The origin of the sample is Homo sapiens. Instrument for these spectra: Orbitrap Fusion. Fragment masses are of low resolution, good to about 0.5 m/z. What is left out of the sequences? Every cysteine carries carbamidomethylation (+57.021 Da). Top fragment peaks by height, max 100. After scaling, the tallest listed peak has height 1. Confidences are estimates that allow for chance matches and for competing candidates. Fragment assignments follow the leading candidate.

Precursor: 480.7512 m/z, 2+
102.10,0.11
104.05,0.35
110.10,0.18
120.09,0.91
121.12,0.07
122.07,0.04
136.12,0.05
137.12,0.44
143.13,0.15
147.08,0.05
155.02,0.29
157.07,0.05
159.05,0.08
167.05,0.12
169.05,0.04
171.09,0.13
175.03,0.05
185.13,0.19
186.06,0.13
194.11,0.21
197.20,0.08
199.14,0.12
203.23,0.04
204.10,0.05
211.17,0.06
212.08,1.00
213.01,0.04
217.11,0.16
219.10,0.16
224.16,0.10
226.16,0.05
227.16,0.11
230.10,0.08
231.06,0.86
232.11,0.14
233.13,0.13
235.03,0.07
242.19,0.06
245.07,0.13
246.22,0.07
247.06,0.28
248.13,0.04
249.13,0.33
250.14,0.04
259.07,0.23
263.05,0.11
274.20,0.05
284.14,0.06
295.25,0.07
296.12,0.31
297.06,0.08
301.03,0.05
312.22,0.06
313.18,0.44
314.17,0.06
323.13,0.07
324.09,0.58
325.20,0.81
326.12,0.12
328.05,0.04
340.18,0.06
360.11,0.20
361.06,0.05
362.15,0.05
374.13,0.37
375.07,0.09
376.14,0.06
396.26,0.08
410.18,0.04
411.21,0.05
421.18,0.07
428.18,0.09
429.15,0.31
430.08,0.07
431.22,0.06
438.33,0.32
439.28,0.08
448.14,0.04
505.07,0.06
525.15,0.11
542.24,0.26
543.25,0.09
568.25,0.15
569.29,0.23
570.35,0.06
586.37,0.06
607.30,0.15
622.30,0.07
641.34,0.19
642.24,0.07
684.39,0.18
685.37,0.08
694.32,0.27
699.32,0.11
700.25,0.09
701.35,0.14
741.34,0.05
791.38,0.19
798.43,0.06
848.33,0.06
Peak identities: 155.02 y1 +K(+8), 212.08 y2 +G, 325.20 y3 +L, 438.33 y4 +I, 569.29 y5 +M, 684.39 y6 +D, 137.12 y1-H2O, 194.11 y2-H2O, 259.07 b2-H2O, 374.13 b3-H2O, 505.07 b4-H2O, 249.13 a2, 104.05 Imm-M, 120.09 Imm-F, 375.07 b3-H2O 13C, 439.28 y4 13C, 570.35 y5 13C, 685.37 y6 13C
Rank 1: EFDMILGK(+8) (prob. 0.99)
Modified residues: a heavy SILAC label on K8
Precursor error: +0.1 ppm
Cleavages seen: 6 of 7
From protein: Nuclear pore complex protein Nup93 (NUP93, Q8N1F7)
Order taken from the database: E1-F2